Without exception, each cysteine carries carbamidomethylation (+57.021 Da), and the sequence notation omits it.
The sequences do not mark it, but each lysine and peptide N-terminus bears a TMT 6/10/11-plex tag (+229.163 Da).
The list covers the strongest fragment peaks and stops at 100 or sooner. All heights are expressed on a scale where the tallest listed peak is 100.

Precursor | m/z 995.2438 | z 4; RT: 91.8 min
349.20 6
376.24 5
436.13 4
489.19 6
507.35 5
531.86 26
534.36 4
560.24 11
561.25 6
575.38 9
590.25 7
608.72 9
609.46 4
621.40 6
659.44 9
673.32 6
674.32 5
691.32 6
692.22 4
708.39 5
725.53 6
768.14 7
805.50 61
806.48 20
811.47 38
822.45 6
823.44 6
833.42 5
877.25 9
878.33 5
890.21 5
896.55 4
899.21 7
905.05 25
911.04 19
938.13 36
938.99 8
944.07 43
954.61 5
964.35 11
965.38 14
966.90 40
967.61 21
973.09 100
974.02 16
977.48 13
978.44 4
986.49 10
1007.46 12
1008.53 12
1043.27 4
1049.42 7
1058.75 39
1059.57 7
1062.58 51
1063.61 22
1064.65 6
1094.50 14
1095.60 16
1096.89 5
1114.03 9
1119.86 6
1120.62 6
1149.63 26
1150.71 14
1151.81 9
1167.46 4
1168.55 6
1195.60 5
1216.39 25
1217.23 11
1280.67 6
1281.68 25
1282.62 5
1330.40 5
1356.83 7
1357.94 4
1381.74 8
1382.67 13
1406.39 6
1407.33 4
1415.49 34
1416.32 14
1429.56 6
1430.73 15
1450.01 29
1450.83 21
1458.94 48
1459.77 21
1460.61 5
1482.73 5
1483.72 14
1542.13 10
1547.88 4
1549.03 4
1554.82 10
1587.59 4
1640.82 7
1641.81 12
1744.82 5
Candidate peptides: {"YRPENTPEPVSTSVSHYGAEPTTVSPCPSSSAK": "99%"}
Chemical formula: C166[13C]8H271N43[15N]2O59S; Backbone bonds with an ion: 12 of 32; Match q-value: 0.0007; Source protein: Tyrosine-protein kinase Yes (YES1, P07947); Protein positions: 16-48; Measured neutral mass: 3976.946 Da; Order taken from the database: Y1-E8, P9-E20, P21-T22, S31-A32
Peaks accounted for: {"y1": 376.24, "y8 2+": 531.86, "y3": 534.36, "y9 2+": 575.38, "b8 2+": 608.72, "y4": 621.40, "y5": 708.39, "y6": 805.50, "y6 M+1": 806.48, "b20 3+": 811.47, "b22 3+": 877.25, "b23 3+": 911.04, "b24 3+": 944.07, "y7": 965.38, "b25 3+": 973.09, "b27 3+": 1058.75, "y8": 1062.58, "y8 M+1": 1063.61, "y9": 1149.63, "y9 M+1": 1150.71, "b20 2+": 1216.39, "y25 2+": 1381.74, "b24 2+": 1415.49, "b25 2+": 1458.94, "b11-NH3": 1482.73, "y13": 1547.88, "y13 M+1": 1549.03}

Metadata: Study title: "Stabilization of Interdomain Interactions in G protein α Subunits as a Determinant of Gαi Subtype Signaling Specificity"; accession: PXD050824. organism=Homo sapiens. Cleavage enzyme: trypsin. Precursors were fragmented using CID; instrument: Orbitrap Fusion. Fragments were measured at unit resolution, so match them within 0.5 m/z.